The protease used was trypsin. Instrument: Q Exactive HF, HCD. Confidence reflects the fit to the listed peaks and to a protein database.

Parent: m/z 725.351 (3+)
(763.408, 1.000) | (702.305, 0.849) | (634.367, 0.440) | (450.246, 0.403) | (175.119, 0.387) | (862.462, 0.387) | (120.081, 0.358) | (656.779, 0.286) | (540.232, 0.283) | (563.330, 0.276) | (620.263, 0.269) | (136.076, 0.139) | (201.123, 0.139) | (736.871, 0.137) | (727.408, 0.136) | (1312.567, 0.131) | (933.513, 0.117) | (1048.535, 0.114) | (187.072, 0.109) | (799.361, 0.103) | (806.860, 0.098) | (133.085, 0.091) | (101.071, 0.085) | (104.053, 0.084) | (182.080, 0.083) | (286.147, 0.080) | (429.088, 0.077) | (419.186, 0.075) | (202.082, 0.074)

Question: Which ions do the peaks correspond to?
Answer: [(175.12, "y1 +R"), (450.25, "y3 +FQ"), (563.33, "y4 +L"), (634.37, "y5 +A"), (763.41, "y6 +E"), (933.51, "y8 +AV"), (1048.54, "y9 +D"), (736.87, "y13(2+)"), (419.19, "b3 +MMR"), (702.31, "b6 +PGE"), (799.36, "b7 +P"), (1312.57, "b12"), (656.78, "b12(2+)"), (286.15, "y2-NH3"), (187.07, "int. GE"), (540.23, "int. PPTED"), (101.07, "imm. Q"), (104.05, "imm. M"), (120.08, "imm. F")]

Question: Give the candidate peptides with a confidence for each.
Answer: MMRPGEPPTEDAVEALFQR
Confidence: 0.99

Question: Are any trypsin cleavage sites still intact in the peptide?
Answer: Count: 0.

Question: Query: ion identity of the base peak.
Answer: The ion y6 accounts for m/z 763.408: the last 6 residues (EALFQR), charge 1+.